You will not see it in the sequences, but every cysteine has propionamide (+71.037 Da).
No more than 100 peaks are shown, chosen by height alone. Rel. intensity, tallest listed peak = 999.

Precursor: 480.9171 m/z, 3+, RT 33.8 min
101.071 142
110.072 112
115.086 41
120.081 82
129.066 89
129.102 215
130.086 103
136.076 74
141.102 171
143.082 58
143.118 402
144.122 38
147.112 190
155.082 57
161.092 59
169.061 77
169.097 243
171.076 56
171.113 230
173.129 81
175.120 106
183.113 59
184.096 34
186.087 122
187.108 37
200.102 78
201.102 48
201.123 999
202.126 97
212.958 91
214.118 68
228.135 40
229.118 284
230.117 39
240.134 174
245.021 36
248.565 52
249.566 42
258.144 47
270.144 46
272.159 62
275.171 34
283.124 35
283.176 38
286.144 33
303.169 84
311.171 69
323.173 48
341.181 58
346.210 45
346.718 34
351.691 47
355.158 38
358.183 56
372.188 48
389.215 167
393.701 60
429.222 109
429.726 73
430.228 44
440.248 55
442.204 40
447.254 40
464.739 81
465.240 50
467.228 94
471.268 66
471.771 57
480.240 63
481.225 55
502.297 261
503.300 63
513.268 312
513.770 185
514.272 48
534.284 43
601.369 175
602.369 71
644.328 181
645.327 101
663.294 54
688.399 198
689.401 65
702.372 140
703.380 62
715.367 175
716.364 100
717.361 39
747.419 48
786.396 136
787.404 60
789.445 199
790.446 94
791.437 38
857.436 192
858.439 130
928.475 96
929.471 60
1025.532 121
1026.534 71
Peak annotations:
* 175.120 = y1 +R
* 857.436 = b7
* 429.222 = b7 2+
* 928.475 = b8 +A
* 464.739 = b8 2+
* 1025.532 = b9 +P
* 513.268 = b9 2+
* 200.102 = y4-NH3 2+
* 101.071 = imm. Q
* 429.726 = b7 2+ isotope
* 430.228 = b7 2+ 2nd isotope
* 465.240 = b8 2+ isotope
* 513.770 = b9 2+ isotope
* 514.272 = b9 2+ 2nd isotope
* 858.439 = b7 isotope
* 929.471 = b8 isotope
* 1026.534 = b9 isotope
Top hit: SPLRCTQAPGPSR (90%)
PTMs: only the fixed ones; Elemental formula: C59H101N21O19S; Precursor mass error: -0.6 ppm; Share of listed intensity explained: 18%; Cleavages seen: 4 of 12; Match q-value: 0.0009; Organism: Bos taurus

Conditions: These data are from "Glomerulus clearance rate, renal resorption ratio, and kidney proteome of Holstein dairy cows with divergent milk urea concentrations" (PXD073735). The sample is from Bos taurus. The sample: strain: German Holstein; material: kidney cortex and medulla; medium: total mixed ration, 15% crude protein. Digestion: trypsin. These spectra were measured on Q Exactive HF.